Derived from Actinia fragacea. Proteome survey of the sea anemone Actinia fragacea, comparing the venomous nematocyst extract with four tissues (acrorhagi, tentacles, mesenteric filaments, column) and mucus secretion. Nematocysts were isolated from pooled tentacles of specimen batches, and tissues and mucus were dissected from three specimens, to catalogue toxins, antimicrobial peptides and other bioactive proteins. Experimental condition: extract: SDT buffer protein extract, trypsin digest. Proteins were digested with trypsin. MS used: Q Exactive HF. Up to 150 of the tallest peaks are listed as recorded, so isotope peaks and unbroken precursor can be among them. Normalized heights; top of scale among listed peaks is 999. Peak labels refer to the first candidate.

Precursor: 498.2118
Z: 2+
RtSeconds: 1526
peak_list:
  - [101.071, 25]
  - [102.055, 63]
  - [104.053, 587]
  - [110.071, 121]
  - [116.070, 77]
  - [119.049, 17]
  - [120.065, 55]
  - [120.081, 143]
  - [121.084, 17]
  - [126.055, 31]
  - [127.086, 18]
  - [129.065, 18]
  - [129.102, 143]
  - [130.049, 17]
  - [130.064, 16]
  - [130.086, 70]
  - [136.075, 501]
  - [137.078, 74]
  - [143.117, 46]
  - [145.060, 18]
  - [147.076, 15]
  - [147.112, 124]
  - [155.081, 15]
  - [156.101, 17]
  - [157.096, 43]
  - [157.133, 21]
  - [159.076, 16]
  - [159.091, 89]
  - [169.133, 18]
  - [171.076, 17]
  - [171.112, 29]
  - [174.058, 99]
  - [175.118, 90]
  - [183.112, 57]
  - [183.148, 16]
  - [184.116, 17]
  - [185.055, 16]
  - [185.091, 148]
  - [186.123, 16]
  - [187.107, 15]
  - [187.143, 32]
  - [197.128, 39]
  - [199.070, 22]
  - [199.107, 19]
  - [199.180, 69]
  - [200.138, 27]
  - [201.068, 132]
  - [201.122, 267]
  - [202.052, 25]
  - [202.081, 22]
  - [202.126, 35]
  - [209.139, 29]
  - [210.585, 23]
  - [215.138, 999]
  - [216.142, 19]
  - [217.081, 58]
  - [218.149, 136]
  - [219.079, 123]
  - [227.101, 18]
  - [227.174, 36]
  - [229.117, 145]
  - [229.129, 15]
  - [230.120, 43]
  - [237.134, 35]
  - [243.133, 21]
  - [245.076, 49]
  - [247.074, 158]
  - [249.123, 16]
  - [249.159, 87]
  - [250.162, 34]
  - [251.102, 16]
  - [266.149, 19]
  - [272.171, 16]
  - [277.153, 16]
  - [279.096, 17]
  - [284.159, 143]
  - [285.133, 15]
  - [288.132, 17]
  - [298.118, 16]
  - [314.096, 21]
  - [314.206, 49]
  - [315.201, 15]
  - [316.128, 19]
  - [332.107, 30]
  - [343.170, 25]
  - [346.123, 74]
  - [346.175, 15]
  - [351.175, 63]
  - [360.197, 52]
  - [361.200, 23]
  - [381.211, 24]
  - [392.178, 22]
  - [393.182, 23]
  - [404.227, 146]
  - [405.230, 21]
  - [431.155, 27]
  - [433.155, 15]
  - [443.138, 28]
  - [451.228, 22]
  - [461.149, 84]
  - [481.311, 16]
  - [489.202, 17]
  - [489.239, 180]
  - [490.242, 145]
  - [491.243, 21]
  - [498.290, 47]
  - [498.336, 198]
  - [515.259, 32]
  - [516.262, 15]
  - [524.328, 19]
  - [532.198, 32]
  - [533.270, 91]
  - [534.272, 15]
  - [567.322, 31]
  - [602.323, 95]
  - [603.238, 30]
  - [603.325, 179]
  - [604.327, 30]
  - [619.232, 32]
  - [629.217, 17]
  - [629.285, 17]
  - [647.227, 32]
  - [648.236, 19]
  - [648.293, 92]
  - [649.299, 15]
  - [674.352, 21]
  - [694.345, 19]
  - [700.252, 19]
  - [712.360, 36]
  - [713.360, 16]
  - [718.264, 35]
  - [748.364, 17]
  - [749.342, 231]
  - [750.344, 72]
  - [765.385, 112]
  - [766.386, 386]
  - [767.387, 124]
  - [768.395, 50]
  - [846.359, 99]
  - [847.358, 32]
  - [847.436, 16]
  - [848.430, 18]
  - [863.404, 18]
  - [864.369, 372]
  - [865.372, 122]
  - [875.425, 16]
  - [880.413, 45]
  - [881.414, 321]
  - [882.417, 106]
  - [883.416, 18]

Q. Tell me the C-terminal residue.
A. K, lysine.

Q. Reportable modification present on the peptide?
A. No, none.

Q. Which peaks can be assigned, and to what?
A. 147.112 = y1 +K | 218.149 = y2 +A | 404.227 = y3 +W | 533.270 = y4 +E | 648.293 = y5 +D | 749.342 = y6 +T | 864.369 = y7 +D | 247.074 = b2 +MD | 129.102 = y1-18 | 130.086 = y1-17 | 200.138 = y2-18 | 201.122 = y2-17 | 515.259 = y4-18 | 846.359 = y7-18 | 219.079 = a2 | 489.202 = parent-18^2 | 314.096 = internal DTD-18 | 332.107 = internal DTD | 346.123 = internal TDE | 431.155 = internal DEW | 461.149 = internal DTDE | 532.198 = internal TDEW | 102.055 = imm(E) | 104.053 = imm(M) | 159.091 = imm(W) | 202.126 = y2-17 13C | 405.230 = y3 13C | 516.262 = y4-18 13C | 534.272 = y4 13C | 649.299 = y5 13C | 750.344 = y6 13C | 847.358 = y7-18 13C | 865.372 = y7 13C

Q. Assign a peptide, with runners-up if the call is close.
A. {"MDTDEWAK": "high, 99%"}

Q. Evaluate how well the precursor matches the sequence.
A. We calculate m/z 498.2106, so the error is +2.5 ppm.

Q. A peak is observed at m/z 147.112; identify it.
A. Identity of m/z 147.112: y1 - the last residue (K), charge 1+.

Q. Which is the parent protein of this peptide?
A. Uncharacterized protein LOC116306811 (LOC116306811, A0A6P8J433, Actinia tenebrosa), residues 59 to 66.

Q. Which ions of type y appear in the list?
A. y1, y2, y3, y4, y5, y6 and y7.